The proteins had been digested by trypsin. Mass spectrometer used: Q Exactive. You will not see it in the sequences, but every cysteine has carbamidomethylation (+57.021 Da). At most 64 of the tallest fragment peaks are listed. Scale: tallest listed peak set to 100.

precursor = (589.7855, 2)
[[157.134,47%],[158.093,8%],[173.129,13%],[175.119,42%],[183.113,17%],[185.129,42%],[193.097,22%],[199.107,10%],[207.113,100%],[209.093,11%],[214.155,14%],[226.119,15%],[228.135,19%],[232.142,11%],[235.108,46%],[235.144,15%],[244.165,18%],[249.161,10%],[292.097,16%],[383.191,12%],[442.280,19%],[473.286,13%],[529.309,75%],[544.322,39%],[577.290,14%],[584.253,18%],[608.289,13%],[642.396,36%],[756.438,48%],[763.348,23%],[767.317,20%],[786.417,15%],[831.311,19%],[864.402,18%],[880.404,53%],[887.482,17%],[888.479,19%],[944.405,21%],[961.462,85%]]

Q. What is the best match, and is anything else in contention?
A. SGM(ox)MNISPIGR
Conf.: almost certain

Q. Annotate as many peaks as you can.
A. {"175.119": "y1", "232.142": "y2", "442.280": "y4", "529.309": "y5", "642.396": "y6", "756.438": "y7", "887.482": "y8", "292.097": "b3", "158.093": "y1-17"}

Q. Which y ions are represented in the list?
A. y1, y2, y4, y5, y6, y7 and y8.

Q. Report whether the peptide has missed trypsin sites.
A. No.